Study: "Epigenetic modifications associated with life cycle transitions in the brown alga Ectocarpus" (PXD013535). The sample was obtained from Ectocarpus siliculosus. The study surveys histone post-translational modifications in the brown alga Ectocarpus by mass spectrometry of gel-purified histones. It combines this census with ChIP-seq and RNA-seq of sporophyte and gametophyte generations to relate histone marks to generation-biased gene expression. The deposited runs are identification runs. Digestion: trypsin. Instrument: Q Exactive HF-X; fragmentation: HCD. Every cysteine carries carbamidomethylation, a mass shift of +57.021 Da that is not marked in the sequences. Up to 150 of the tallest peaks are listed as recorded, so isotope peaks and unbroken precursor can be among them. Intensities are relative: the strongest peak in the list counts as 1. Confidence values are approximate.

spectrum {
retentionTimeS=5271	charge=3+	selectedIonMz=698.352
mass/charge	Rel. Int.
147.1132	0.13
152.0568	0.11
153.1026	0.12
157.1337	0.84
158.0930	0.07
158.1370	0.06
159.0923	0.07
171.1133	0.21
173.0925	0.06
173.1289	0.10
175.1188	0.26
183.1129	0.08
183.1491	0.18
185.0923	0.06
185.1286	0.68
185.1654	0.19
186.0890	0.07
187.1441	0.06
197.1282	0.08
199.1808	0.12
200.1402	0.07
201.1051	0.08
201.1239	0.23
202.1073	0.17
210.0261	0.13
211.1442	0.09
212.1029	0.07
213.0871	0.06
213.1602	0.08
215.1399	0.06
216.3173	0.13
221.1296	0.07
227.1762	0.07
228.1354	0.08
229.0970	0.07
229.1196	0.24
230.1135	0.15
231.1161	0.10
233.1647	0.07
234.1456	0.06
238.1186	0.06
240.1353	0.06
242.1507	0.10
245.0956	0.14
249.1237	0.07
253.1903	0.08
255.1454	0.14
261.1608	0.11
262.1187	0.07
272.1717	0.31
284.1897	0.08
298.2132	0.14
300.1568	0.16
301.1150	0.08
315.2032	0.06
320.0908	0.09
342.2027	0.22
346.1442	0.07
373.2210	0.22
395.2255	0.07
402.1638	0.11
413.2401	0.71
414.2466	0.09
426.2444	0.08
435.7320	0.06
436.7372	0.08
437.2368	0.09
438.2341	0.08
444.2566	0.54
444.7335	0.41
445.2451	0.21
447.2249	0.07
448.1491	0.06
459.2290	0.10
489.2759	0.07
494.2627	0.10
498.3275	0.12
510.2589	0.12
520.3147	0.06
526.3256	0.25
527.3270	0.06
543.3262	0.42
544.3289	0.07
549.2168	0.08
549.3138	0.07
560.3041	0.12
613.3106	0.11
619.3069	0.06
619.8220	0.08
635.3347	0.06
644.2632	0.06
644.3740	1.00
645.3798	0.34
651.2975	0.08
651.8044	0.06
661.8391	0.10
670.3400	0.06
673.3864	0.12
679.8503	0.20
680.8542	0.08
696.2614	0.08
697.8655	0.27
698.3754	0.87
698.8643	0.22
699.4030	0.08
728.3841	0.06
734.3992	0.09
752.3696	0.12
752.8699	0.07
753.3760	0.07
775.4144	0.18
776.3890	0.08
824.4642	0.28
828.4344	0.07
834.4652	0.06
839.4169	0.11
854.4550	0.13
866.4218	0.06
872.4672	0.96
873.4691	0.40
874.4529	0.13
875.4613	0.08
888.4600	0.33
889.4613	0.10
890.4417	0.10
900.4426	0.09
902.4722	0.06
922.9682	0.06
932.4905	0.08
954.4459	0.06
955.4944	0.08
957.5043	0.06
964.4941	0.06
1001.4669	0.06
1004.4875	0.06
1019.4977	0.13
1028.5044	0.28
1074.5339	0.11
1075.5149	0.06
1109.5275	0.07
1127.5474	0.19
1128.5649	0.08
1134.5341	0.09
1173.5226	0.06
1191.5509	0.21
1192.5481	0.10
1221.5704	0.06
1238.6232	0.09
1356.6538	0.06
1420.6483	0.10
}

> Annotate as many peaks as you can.
175.1188 y1 +R, 272.1717 y2 +P, 373.2210 y3 +T, 444.2566 y4 +A, 543.3262 y5 +V, 644.3740 y6 +T, 775.4144 y7 +M, 872.4672 y8 +P, 436.7372 y8(2+), 1019.4977 y9 +M(ox), 510.2589 y9(2+), 1134.5341 y10 +D, 1191.5509 y11 +G, 1420.6483 y13 +TQ, 185.1286 b2 +AI, 298.2132 b3 +L, 413.2401 b4 +D, 526.3256 b5 +I, 673.3864 b6 +F, 158.0930 y1-NH3, 255.1454 y2-NH3, 426.2444 y4-H2O, 854.4550 y8-H2O, 1127.5474 y11-CH4SO, 651.2975 y12-H2O(2+), 1356.6538 y13-CH4SO, 395.2255 b4-H2O, 157.1337 a2, 498.3275 a5, 171.1133 VA internal, 173.0925 AT internal, 173.1289 TV-CO internal, 183.1129 TV-H2O internal, 186.0890 QG internal, 199.1808 IL-CO internal, 201.1239 TV internal, 212.1029 TQ-H2O internal, 221.1296 FT-CO internal, 227.1762 IL internal, 229.1196 LD internal, 230.1135 TQ internal, 233.1647 IF-CO internal, 245.0956 M(ox)P internal, 249.1237 FT internal, 261.1608 IF internal, 301.1150 QGD internal, 320.0908 GDM(ox) internal, 342.2027 ILD internal, 402.1638 TQGD internal, 448.1491 QGDM(ox) internal, 158.1370 a2 iso1, 414.2466 b4 iso1, 527.3270 b5 iso1, 544.3289 y5 iso1, 645.3798 y6 iso1, 651.8044 y12-H2O(2+) iso1, 873.4691 y8 iso1, 1192.5481 y11 iso1

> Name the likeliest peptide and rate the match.
AILDIFTQGDM(ox)PMTVATPR
How sure: 98%
Could also be: nothing close

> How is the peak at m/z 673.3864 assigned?
What appears at m/z 673.3864 is b6, namely the first 6 residues (AILDIF), charge 1+.

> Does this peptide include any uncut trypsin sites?
None present.

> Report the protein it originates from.
Uncharacterized protein (Esi_0357_0021, D7FZ85), residues 224 to 242.